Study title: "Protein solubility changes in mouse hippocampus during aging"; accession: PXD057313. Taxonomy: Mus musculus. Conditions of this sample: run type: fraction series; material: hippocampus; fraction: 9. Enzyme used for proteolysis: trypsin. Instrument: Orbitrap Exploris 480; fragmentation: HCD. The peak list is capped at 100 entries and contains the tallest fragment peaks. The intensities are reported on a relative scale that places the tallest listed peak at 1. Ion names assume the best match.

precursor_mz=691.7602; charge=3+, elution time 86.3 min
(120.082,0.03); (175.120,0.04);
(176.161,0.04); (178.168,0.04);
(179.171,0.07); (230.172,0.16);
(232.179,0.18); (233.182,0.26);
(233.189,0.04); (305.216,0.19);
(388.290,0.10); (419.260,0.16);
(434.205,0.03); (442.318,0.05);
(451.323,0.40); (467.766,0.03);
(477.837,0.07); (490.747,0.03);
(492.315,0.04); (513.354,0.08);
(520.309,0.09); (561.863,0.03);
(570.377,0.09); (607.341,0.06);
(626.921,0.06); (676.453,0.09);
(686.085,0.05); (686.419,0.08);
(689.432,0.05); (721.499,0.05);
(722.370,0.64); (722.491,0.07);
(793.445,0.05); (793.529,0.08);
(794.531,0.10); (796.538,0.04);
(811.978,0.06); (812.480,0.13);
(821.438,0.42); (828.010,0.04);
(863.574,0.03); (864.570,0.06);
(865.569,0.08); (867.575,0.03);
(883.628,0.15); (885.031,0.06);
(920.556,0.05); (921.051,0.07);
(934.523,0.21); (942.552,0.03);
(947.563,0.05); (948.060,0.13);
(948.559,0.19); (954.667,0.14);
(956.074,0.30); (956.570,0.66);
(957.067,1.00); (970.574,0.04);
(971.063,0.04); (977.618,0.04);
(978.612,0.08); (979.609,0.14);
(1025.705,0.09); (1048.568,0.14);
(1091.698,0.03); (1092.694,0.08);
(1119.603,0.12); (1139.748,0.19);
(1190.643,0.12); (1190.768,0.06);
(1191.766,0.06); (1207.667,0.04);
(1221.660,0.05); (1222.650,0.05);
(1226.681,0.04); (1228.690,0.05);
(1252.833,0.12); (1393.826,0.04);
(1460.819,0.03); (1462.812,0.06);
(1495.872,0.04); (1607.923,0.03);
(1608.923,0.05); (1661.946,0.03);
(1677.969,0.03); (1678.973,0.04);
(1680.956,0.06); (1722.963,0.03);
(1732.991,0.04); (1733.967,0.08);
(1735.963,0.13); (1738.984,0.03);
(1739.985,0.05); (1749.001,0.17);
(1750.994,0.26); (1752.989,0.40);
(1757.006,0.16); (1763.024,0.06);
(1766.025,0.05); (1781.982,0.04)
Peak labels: 451.323 = y1, 883.628 = y2, 442.318 = y2^2, 954.667 = y3, 477.837 = y3^2, 1025.705 = y4, 513.354 = y4^2, 1139.748 = y5, 570.377 = y5^2, 1252.833 = y6, 626.921 = y6^2, 676.453 = y7^2, 828.010 = y10^2, 419.260 = b1, 520.309 = b2, 607.341 = b3, 722.370 = b4, 821.438 = b5, 934.523 = b6, 1048.568 = b7, 1119.603 = b8, 1190.643 = b9, 811.978 = b10^2, 561.863 = y5-17^2, 492.315 = a2, 793.445 = a5, 686.085 = prec-17^3, 689.432 = int(NAAK(+304.21)), 305.216 = whole tag, 686.419 = prec-17^3 iso1
Candidate peptides:
  (+304.21)-NTSDVINAAK(+304.21)K(+304.21) (prob. 0.99)
Mods: a TMTpro tag on the N-terminus, a TMTpro tag on K10 and a TMTpro tag on K11
Elemental formula: C72[13C]21H160N18[15N]6O27
Theoretical neutral mass: 2072.2411 Da
Precursor mass error: +8.5 ppm
Explained intensity: 37%
Backbone bonds with an ion: 10 of 10
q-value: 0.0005
Source protein: Catenin alpha-2 (Ctnna2, Q61301)
Neutral mass: 2072.259 Da